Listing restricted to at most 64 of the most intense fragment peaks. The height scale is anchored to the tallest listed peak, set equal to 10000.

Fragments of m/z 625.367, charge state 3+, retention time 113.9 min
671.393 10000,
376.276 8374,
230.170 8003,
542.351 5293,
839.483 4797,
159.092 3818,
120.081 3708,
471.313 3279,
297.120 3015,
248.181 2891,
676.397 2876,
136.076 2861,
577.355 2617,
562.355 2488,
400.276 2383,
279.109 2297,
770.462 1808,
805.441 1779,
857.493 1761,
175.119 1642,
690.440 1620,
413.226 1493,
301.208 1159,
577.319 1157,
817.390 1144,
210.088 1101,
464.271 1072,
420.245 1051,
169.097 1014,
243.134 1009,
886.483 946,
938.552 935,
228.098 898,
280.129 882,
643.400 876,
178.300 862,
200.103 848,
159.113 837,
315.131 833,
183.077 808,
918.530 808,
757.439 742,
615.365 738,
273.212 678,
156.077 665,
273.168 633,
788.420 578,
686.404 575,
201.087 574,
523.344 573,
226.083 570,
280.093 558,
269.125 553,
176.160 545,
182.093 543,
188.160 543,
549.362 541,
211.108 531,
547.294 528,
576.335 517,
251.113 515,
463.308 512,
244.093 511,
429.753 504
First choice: (tmt)-AVAAEVSVLENWK(tmt)
Posterior probability: 0.99
Competing matches: none close
Mods: a TMT 6/10/11-plex tag on the N-terminus and a TMT 6/10/11-plex tag on K13 | Bonds covered: 12 of 12 | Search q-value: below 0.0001 | Species: Mus musculus | Observed mass: 1873.079 Da | Stretches of unproven order: none
Fragment assignments: y1 +K(tmt) 376.28; y2 +W 562.36; y3 +N 676.40; y4 +E 805.44; y5 +L 918.53; b1 +(tmt)-A 301.21; b2 +V 400.28; b3 +A 471.31; b4 +A 542.35; b5 +E 671.39; b6 +V 770.46; b7 +S 857.49; y2-NH3++ 273.17; y4-NH3 788.42; b7-H2O 839.48; b8-H2O 938.55; a1 273.21; a5 643.40; int. AE-H2O 183.08; int. AE 201.09; int. EN-H2O 226.08; int. LE 243.13; int. EN 244.09; Imm-W 159.09; cleaved tag 230.17

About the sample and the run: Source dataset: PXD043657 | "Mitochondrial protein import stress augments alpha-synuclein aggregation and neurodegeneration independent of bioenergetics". The sample under study is from Mus musculus. Enzymatic digestion was performed using trypsin. Instrument for these spectra: Orbitrap Fusion Lumos.